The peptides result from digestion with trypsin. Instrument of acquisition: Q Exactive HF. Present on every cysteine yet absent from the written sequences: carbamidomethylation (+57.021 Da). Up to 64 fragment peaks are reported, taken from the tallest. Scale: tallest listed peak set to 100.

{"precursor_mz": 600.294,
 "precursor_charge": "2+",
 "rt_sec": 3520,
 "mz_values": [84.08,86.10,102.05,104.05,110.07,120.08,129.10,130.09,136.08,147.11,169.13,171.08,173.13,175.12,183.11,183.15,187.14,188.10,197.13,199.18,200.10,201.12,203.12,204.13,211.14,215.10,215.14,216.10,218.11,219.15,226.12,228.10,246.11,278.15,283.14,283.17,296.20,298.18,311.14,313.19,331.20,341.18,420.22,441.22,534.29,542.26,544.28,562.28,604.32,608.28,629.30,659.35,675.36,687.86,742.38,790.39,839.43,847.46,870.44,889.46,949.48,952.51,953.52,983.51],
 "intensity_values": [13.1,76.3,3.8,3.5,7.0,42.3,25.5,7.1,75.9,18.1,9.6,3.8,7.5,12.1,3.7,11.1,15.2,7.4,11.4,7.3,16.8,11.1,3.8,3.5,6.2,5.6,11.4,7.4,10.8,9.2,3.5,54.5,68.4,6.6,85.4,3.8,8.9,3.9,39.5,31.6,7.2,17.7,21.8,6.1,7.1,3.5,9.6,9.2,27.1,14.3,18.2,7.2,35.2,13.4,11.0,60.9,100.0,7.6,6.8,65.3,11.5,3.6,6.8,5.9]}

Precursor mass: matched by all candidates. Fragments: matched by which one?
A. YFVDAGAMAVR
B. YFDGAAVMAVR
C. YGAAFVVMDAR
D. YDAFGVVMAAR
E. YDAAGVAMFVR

YFVDAGAMAVR, option A.

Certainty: fairly high
Marked peaks:
104.05: immonium M
120.08: immonium F
136.08: immonium Y
175.12: y1
200.10: AGA internal
283.14: a2
311.14: b2
604.32: y6
675.36: y7
790.39: y8
889.46: y9
Probable second peptide in the scan: SGTLPLSTYMK [z=2] - y1 147.11, b3 246.11, y2 278.15, y3 441.22, y4 542.26, y5 629.30, y6 742.38, y7 839.43, y8 952.51